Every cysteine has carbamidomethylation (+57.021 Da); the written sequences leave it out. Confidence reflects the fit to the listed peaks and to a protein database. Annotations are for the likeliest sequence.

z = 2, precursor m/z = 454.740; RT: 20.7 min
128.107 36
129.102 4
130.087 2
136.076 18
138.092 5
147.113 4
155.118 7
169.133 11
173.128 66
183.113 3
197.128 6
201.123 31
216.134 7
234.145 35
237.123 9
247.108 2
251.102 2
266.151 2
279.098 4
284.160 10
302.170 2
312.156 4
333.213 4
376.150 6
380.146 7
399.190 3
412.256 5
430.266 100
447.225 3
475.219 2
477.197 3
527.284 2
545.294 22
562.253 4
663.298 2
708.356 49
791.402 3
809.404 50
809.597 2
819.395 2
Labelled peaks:
- 147.11: y1 +K
- 234.15: y2 +S
- 333.21: y3 +V
- 430.27: y4 +P
- 545.29: y5 +D
- 708.36: y6 +Y
- 809.40: y7 +T
- 201.12: b2 +VT
- 129.10: y1-H2O
- 130.09: y1-NH3
- 216.13: y2-H2O
- 412.26: y4-H2O
- 527.28: y5-H2O
- 183.11: b2-H2O
- 173.13: a2
- 169.13: int(PV-CO)
- 197.13: int(PV)
- 251.10: int(YD-CO)
- 266.15: int(PVS-H2O)
- 279.10: int(YD)
- 284.16: int(PVS)
- 312.16: int(DPV)
- 376.15: int(YDP)
- 380.15: int(TYD)
- 399.19: int(DPVS)
- 475.22: int(YDPV)
- 477.20: int(TYDP)
- 136.08: Y immonium
Peptide call: VTYDPVSK (high, 99%)
Modified residues: none
Formula: C41H65N9O14
Calculated monoisotopic mass: 907.4651 Da
Intensity explained: 86%
Cleavages seen: 7 of 7
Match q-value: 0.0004
Organism: Escherichia coli
Order taken from the database: none

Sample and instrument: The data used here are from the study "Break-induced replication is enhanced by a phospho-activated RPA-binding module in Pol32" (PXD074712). Organisms in this study: Escherichia coli and Saccharomyces cerevisiae. Conditions of this sample: material: recombinant Trx-Pol32 RBM (aa 248-264) fusion protein expressed in E. coli; treatment: in vitro kinase reaction with TAP-tagged Cka2. Protease used: trypsin. Instrument and fragmentation method: Orbitrap Exploris 480, HCD.